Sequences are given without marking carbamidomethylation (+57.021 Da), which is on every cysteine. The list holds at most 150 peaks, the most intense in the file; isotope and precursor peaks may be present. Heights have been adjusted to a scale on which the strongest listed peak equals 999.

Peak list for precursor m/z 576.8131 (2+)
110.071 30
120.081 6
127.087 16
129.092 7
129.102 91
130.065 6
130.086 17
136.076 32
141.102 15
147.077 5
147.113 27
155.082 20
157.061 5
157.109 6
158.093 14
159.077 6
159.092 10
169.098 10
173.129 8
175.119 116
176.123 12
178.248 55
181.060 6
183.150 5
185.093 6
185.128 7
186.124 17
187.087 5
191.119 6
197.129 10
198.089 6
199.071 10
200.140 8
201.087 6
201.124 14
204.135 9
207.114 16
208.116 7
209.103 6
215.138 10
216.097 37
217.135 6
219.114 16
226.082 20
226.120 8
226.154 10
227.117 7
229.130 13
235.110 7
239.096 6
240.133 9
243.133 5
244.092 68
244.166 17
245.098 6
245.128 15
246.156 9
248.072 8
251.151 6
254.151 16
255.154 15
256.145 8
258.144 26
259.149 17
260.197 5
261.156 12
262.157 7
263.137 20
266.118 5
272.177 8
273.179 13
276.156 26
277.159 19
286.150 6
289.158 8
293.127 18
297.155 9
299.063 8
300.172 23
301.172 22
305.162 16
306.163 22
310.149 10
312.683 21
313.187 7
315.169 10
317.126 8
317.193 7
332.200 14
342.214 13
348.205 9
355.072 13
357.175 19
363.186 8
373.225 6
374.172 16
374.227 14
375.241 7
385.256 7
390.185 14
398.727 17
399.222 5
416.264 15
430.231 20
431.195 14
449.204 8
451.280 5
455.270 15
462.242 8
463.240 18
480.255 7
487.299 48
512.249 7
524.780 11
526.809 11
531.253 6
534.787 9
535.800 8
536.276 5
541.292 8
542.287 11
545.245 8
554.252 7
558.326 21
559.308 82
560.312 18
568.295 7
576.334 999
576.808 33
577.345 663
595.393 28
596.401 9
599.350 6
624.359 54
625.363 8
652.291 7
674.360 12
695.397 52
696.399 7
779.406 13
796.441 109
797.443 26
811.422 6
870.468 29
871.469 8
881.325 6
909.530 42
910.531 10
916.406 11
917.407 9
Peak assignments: 175.119: y_1; 796.441: y_8; 244.092: b_2; 624.359: y_6; 695.397: y_7; 487.299: y_5; 909.530: y_9; 216.097: a_2; 576.808: parent++; 110.071: imm(H); 797.443: y_8 isotope; 300.172: y_3-NH3; 312.683: y_6++; 226.082: b_2-H2O; 357.175: b_3; 398.727: y_8++; 416.264: y_4; 455.270: y_9++; 158.093: y_1-NH3; 779.406: y_8-NH3; 229.130: y_2-NH3; 176.123: y_1 isotope; 910.531: y_9 isotope; 246.156: y_2; 348.205: y_7++; 625.363: y_6 isotope; 568.295: parent-NH3++; 313.187: internal AVAA; 317.193: y_3; 696.399: y_7 isotope; 157.109: y_1-H2O
Likeliest peptide: NEITAHAVAAR [almost certain]
Modified residues: none; Formula: C48H81N17O16; Calculated monoisotopic mass: 1151.6047 Da; Matched intensity: 22%; Cleavages seen: 9 of 10; Protein: CoA enzyme activase (Moth_1743, Q2RHP5); Order not fixed by the main ion series: N1-E2

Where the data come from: Sample: Moorella thermoacetica ATCC 39073. Conditions of this sample: strain: ATCC 39073. The protein sample was treated with trypsin for digestion. Measured on Orbitrap Fusion Lumos (HCD).